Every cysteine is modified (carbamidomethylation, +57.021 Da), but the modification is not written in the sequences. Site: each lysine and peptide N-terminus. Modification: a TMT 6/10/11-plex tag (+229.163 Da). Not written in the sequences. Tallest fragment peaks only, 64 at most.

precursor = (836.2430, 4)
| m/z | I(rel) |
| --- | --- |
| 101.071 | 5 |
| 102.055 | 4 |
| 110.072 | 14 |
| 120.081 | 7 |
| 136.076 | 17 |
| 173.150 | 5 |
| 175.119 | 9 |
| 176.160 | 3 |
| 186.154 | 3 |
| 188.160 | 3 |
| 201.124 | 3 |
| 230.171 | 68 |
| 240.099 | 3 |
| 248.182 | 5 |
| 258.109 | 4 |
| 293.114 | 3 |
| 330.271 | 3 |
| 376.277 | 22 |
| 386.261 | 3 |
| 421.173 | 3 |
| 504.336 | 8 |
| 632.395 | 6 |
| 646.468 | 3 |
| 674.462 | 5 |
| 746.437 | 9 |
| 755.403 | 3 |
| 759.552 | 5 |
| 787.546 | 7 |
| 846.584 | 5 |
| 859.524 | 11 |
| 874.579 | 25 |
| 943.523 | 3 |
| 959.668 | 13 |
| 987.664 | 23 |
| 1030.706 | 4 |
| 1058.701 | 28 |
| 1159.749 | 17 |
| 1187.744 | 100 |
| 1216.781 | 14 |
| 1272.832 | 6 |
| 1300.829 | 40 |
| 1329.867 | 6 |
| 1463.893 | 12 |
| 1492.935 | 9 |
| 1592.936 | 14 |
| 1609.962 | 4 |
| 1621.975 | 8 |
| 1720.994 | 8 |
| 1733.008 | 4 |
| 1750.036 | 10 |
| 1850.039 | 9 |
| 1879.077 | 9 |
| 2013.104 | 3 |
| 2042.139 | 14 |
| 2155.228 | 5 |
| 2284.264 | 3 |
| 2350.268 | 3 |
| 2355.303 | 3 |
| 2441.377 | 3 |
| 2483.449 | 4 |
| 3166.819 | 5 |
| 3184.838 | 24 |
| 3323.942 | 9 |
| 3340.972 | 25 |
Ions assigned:
376.277	y1 +K
504.336	y2 +Q
632.395	y3 +Q
746.437	y4 +N
859.524	y5 +L
1216.781	y6 +K
1329.867	y7 +I
1492.935	y8 +Y
1621.975	y9 +E
1750.036	y10 +Q
1879.077	y11 +E
2042.139	y12 +Y
2155.228	y13 +I
2284.264	y14 +E
2355.303	y15 +A
674.462	b2 +SK
787.546	b3 +L
874.579	b4 +S
987.664	b5 +L
1058.701	b6 +A
1187.744	b7 +E
1300.829	b8 +I
1463.893	b9 +Y
1592.936	b10 +E
1720.994	b11 +Q
1850.039	b12 +E
2013.104	b13 +Y
2483.449	b15 +IK
1733.008	y10-NH3
646.468	a2
759.552	a3
846.584	a4
959.668	a5
1030.706	a6
1159.749	a7
1272.832	a8
201.124	LS internal
240.099	EQ-H2O internal
258.109	EQ internal
293.114	YE internal
421.173	YEQ internal
101.071	imm(Q)
102.055	imm(E)
136.076	imm(Y)
230.171	tag ion
Candidate: SKLSLAEIYEQEYIKLNQQK 99%
Modified residues: only the fixed ones | Calculated mass: 3340.9418 Da | Precursor error: +0.3 ppm | Matched intensity: 81% | Cleavages seen: 18 of 19 | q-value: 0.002 | Protein: U3 small nucleolar ribonucleoprotein protein MPP10 (MPHOSPH10, O00566) | Residues: 465-484 | Residues whose order the peaks leave open: S1-K2

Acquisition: Taxonomy: Homo sapiens. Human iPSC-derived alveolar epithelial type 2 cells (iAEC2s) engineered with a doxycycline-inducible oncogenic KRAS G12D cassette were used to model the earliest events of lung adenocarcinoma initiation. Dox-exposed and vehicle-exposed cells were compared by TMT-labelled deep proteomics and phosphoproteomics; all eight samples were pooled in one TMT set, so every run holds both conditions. The sample: strain: iPSC line with NKX2-1 GFP and SFTPC tdTomato reporters; material: iPSC-derived alveolar epithelial type 2 cells; genotype: doxycycline-inducible KRAS G12D in AAVS1; extract: whole proteome; tmt mix: doxycycline vs vehicle. Proteolytic enzyme: trypsin. Source instrument: Q Exactive HF-X. Fragment m/z values are singly charged equivalents where a charge could be assigned, and as recorded otherwise.